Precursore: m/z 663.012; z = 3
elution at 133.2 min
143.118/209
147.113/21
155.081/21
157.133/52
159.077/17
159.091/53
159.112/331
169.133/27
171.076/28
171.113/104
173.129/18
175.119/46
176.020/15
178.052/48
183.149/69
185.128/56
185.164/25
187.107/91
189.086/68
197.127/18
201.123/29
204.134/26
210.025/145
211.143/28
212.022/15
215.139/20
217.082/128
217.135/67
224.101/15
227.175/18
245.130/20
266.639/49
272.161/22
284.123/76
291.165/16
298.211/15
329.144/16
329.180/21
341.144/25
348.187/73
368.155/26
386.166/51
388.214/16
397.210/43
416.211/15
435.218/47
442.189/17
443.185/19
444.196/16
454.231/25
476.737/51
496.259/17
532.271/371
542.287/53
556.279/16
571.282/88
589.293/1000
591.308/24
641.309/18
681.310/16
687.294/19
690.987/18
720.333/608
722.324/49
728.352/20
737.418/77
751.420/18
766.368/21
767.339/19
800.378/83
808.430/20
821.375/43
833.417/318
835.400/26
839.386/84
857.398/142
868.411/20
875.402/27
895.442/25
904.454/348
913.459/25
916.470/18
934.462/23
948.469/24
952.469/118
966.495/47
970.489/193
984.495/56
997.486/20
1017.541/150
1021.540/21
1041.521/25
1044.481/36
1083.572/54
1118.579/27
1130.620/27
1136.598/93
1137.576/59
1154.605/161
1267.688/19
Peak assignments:
147.11 → y1 +K
204.13 → y2 +G
291.17 → y3 +S
348.19 → y4 +G
435.22 → y5 +S
532.27 → y6 +P
266.64 → y6++
589.29 → y7 +G
720.33 → y8 +M
833.42 → y9 +L
904.45 → y10 +A
1017.54 → y11 +L
1130.62 → y12 +I
171.11 → b2 +GI
272.16 → b3 +T
329.18 → b4 +G
416.21 → b5 +S
728.35 → b9
857.40 → b10 +E
970.49 → b11 +I
1083.57 → b12 +L
1154.61 → b13 +A
1267.69 → b14 +L
187.11 → y2-NH3
571.28 → y7-H2O
839.39 → b10-H2O
952.47 → b11-H2O
1136.60 → b13-H2O
143.12 → a2
155.08 → GP internal
157.13 → LA-CO internal
159.08 → TG internal
171.08 → ST-H2O internal
185.13 → LA internal
189.09 → ST internal
197.13 → IT-H2O internal
215.14 → IT internal
217.14 → LM-CO internal
227.18 → IL internal
245.13 → LM internal
284.12 → PGE internal
298.21 → ILA internal
329.14 → PSGS internal
341.14 → GPGE internal
386.17 → PSGSG internal
397.21 → PGEI internal
Top hit: GITGSTGPGEILALMGPSGSGK
Estimated confidence: confident
Lower-ranked matches: none
Modifications: none
Chemical formula: C84H143N23O30S
Monoisotopic mass: 1986.0092 Da
Explained intensity: 70%
Cleavages seen: 17 of 21
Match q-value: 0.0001
Precursor neutral mass: 1986.014 Da

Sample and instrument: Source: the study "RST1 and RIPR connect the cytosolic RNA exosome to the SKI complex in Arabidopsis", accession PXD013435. The sample analysed here came from Arabidopsis thaliana. Conditions of this sample: strain: Col-0; material: flower buds. Proteins were digested with trypsin. Instrument used: Q Exactive.